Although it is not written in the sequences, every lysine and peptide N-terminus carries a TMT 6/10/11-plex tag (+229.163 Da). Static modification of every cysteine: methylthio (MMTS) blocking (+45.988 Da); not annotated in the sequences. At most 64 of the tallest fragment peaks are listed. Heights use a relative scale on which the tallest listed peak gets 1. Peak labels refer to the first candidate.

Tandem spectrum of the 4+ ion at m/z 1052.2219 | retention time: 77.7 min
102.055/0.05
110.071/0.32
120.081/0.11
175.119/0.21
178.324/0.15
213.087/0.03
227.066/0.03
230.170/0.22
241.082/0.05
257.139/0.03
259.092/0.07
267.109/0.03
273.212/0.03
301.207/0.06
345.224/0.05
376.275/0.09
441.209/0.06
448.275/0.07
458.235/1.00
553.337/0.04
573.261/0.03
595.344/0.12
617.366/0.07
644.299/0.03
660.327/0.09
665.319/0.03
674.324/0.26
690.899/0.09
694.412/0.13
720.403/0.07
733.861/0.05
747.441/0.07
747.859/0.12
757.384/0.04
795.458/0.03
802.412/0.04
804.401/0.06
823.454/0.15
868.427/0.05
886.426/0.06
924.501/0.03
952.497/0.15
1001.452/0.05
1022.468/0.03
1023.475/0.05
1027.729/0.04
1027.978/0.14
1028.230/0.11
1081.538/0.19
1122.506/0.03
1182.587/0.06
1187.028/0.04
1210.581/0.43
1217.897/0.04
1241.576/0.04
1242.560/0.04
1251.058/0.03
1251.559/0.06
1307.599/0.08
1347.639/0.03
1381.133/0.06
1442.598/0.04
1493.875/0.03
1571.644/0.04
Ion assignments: 175.119: y1 +R; 458.235: y4 +PAD; 573.261: y5 +D; 644.299: y6 +A; 757.384: y7 +L; 886.426: y8 +E; 1001.452: y9 +D; 301.207: b1 +A; 448.275: b2 +F; 595.344: b3 +F; 694.412: b4 +V; 823.454: b5 +E; 952.497: b6 +E; 1081.538: b7 +E; 1210.581: b8 +E; 1347.639: b9 +H; 674.324: b9++; 747.859: b10++ +F; 804.401: b11++ +L; 868.427: b12++ +Q; 441.209: y4-NH3; 1442.598: y14-H3PO4; 1571.644: y15-H3PO4; 1022.468: y17-H3PO4++; 1122.506: y19-H3PO4++; 1187.028: y20-H3PO4++; 1251.058: y21-H3PO4++; 1307.599: y22-H3PO4++; 1381.133: y23-H3PO4++; 665.319: b9-H2O++; 273.212: a1; 795.458: a5; 924.501: a6; 1182.587: a8; 1027.729: p-H3PO4++++; 213.087: int. DP; 241.082: int. EE-H2O; 259.092: int. EE; 267.109: int. EH; 102.055: imm. E; 110.071: imm. H; 120.081: imm. F; 230.170: tag ion; 1027.978: p-H3PO4++++ isotope; 1028.230: p-H3PO4++++ 2nd isotope; 1251.559: y21-H3PO4++ isotope
Putative IDs:
- AFFVEEEEHFLQEAEKDEGAS(ph)EDDELADPADR, 0.99
Modifications: phosphorylation on S21
Elemental formula: C173[13C]8H268N41[15N]2O70P
Calculated mass: 4204.8680 Da
Mass error: -2.3 ppm
Explained intensity: 83%
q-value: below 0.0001
Source protein: E3 ubiquitin-protein ligase RNF187 (Rnf187, Q8BFX1)
Position in protein: 180-211
Species: Mus musculus
Order not shown by the fragments: E13-D23, P29-D31

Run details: Sample origin: Mus musculus. The sample: strain: C57BL/6J; material: quadriceps muscle; extract: TiO2 phosphopeptide enrichment (acetyl-lysine flow-through); sex: female; mixed groups: young, aged, aged + Corylin, pooled reference. Proteins were cut into peptides with trypsin. Source instrument: Orbitrap Fusion Lumos.